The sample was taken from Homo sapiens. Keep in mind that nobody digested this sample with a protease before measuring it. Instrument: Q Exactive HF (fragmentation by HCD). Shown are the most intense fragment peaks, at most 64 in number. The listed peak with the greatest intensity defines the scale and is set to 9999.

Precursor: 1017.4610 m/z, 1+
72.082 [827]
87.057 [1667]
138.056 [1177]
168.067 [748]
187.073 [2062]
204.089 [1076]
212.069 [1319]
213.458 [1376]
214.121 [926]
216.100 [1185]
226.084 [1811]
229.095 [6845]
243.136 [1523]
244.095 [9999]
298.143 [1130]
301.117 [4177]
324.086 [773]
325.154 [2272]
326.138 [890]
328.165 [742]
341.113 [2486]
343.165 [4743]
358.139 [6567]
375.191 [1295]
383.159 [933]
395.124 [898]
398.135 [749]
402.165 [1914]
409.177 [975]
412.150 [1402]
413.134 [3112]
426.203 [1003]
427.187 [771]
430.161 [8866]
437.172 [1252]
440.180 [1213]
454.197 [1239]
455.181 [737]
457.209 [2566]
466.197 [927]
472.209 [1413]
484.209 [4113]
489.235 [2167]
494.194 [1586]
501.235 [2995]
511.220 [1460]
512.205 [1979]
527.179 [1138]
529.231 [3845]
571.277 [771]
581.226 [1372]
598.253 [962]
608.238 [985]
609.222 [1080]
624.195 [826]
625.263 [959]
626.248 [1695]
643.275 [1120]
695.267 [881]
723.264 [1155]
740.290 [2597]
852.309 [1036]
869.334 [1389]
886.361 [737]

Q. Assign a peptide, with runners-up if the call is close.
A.
1) GENEVNNEL 99%

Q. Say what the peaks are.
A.
imm(V)	72.08
imm(N)	87.06
b2	187.07
y2-H2O	243.14
b3	301.12
internal NEV-H2O	325.15
internal VNN	328.17
internal NEV	343.17
internal NNE	358.14
y3	375.19
a4	402.17
b4-H2O	412.15
b4-NH3	413.13
b4	430.16
internal NEVN	457.21
y4-NH3	472.21
y4	489.24
a5	501.24
b5-H2O	511.22
b5-NH3	512.21
b5	529.23
y5-NH3	571.28
b6-H2O	625.26
b6-NH3	626.25
b6	643.28
b7-NH3	740.29
b8-NH3	869.33
b8	886.36